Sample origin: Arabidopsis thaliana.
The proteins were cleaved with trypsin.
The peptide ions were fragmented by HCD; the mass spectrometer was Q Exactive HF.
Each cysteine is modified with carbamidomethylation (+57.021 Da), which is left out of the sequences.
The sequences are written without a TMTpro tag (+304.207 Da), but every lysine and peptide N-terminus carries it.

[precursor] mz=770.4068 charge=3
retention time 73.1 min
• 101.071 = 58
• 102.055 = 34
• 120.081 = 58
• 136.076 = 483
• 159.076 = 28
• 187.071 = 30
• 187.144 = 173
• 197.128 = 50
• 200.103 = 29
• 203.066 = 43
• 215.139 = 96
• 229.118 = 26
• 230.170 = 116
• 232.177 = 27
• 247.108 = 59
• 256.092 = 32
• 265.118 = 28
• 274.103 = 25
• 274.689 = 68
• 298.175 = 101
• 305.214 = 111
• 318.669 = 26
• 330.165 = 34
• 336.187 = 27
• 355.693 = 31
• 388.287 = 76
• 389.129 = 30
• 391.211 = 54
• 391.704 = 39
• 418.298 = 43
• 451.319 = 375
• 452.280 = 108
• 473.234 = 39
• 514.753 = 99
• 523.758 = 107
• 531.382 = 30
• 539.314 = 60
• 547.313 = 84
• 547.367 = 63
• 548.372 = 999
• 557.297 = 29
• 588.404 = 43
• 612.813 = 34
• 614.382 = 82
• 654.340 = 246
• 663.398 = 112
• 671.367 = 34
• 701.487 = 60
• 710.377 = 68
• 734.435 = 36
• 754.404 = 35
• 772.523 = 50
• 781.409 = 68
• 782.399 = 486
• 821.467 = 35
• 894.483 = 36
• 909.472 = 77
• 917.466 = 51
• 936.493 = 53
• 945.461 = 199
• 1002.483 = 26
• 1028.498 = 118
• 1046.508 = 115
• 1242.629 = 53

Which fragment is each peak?
101.071 (Imm-Q); 120.081 (Imm-F); 136.076 (Imm-Y); 159.076 (int. SA); 187.071 (int. AD); 187.144 (int. TL-CO); 197.128 (int. TL-H2O); 203.066 (int. SD); 215.139 (int. TL); 229.118 (int. ID); 247.108 (int. YT-H2O); 256.092 (int. DSA-H2O); 265.118 (int. YT); 274.103 (int. DSA); 274.689 (y2++); 305.214 (intact tag); 330.165 (int. TID); 389.129 (int. DSAD); 451.319 (y1); 452.280 (b1); 539.314 (b2); 548.372 (y2); 654.340 (b3); 663.398 (y3); 734.435 (y4); 754.404 (a4); 782.399 (b4); 821.467 (y5); 917.466 (a5); 936.493 (y6); 945.461 (b5); 1028.498 (b6-H2O); 1046.508 (b6); 1242.629 (b8-H2O)

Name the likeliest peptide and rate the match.
- FSDQYTLTIDSADPK - confident, 99%
Looks chimeric with: GNAYAQIAIGTDDVYK [z=3] - 547.313 (b3); 614.382 (y2); 710.377 (b4); 781.409 (b5); 909.472 (b6)